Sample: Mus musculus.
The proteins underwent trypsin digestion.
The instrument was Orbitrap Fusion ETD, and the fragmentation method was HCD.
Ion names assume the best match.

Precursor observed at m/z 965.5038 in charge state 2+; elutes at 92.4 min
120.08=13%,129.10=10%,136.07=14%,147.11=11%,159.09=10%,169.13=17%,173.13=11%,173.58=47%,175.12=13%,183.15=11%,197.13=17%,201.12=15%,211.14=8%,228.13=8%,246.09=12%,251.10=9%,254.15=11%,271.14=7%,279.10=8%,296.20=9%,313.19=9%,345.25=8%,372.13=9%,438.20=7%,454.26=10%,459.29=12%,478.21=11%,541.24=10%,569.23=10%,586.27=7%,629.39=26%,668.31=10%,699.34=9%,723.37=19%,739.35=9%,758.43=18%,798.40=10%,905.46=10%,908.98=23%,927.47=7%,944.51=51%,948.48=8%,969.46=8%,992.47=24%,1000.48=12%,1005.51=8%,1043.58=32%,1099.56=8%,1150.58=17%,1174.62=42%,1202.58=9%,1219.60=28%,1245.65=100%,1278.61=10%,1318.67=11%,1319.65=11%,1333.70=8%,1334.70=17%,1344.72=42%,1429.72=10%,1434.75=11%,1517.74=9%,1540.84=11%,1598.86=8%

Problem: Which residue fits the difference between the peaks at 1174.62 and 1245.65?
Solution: Taking the difference yields 71.03, in agreement with alanine (A), residue mass 71.04.

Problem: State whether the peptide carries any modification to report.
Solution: Negative.

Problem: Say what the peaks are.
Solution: 147.11 -> y1 +K | 345.25 -> y3 +VV | 459.29 -> y4 +N | 629.39 -> y6 +GL | 758.43 -> y7 +E | 944.51 -> y8 +W | 1043.58 -> y9 +V | 1174.62 -> y10 +M | 1245.65 -> y11 +A | 1344.72 -> y12 +V | 1540.84 -> y14 +PV | 246.09 -> b2 +MN | 129.10 -> y1-H2O | 372.13 -> b4-H2O | 569.23 -> b6-NH3 | 668.31 -> b7-NH3 | 169.13 -> internal PV-CO | 197.13 -> internal PV | 228.13 -> internal LN | 254.15 -> internal GPV | 296.20 -> internal PVV | 313.19 -> internal NVV | 159.09 -> immonium W

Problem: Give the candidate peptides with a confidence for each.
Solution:
#1 MNSGPVVAMVWEGLNVVK (fairly high, 90%)